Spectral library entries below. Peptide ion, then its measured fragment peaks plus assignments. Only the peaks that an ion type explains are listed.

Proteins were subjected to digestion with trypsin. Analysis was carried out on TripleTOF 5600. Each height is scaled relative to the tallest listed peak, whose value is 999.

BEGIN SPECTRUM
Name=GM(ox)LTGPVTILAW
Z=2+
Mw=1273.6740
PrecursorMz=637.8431
m/z,Rel. Int.,annotation
205.095,718,y1
276.133,804,y2
476.212,302,b5
603.337,302,y5
672.326,658,b7
755.381,303,b8-H2O
773.382,302,b8
799.479,433,y7
856.490,530,y8
868.455,228,b9-H2O
886.459,506,b9
981.510,201,b10-H2O
999.544,603,b10
1052.586,201,b11-H2O
1070.599,999,b11
END SPECTRUM
ID confidence: very high

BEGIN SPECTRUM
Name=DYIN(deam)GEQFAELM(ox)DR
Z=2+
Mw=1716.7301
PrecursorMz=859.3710
m/z,Rel. Int.,annotation
175.121,13,y1
251.102,71,a2
279.100,83,b2
290.148,31,y2
302.099,14,N(deam)GE internal
392.180,33,b3
437.177,41,y3
486.266,12,y4-CH4SO
507.206,30,b4
550.264,57,y4
679.309,85,y5
686.343,37,y6-CH4SO
693.270,36,b6
750.337,87,y6
821.329,17,b7
833.417,22,y7-CH4SO
850.385,30,parent-H2O^2
850.862,32,parent-NH3^2
897.404,63,y7
961.469,35,y8-CH4SO
968.390,31,b8
1007.467,12,y8-H2O
1008.449,20,y8-NH3
1025.482,87,y8
1039.421,19,b9
1147.531,38,y10-CH4SO
1154.538,33,y9
1168.459,27,b10
1211.551,33,y10
1262.571,38,y11-CH4SO
1281.570,20,b11
1309.531,13,y11-NH3
1326.570,75,y11
1421.621,12,y12-H2O
1428.600,12,b12
1439.634,62,y12
1717.744,999,parent
END SPECTRUM
ID confidence: very high